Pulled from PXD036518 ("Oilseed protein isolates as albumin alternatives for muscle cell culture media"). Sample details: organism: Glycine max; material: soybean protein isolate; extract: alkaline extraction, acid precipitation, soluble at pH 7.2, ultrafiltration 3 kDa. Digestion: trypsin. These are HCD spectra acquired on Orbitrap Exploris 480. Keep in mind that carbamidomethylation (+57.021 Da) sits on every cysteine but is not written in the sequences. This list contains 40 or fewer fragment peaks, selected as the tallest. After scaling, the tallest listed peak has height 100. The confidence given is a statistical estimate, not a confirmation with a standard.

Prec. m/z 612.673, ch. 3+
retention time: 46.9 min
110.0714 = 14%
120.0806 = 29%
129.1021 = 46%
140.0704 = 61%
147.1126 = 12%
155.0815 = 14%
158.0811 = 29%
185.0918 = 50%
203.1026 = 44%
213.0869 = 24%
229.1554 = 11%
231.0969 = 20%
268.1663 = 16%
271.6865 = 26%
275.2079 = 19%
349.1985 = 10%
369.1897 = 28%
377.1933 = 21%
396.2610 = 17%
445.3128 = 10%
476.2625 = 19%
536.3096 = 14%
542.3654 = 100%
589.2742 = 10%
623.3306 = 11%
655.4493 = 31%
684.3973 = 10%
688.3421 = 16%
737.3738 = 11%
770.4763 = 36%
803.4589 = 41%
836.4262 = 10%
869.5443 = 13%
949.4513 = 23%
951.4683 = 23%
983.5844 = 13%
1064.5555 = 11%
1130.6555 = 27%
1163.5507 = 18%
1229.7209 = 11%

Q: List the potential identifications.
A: ETPAAHVFNVDLPGLKK
Estimated confidence: very high, 99%
Other possibilities: -

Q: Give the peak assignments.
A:
y1 147.1126
y2 275.2079
y4 445.3128
y5 542.3654
y5++ 271.6865
y6 655.4493
y7 770.4763
y8 869.5443
y9 983.5844
y10 1130.6555
y11 1229.7209
y15++ 803.4589
b2 231.0969
y1-H2O 129.1021
b2-H2O 213.0869
b6-H2O 589.2742
b7-H2O 688.3421
b9-H2O 949.4513
b11-H2O 1163.5507
a2 203.1026
int PG 155.0815
int LPG 268.1663
int PAAH 377.1933
int PGLK 396.2610
int PAAHV 476.2625
int PAAHVF 623.3306
imm H 110.0714
imm F 120.0806

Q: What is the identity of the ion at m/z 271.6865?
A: m/z 271.6865 = y5++; the last 5 residues (PGLKK), charge 2+.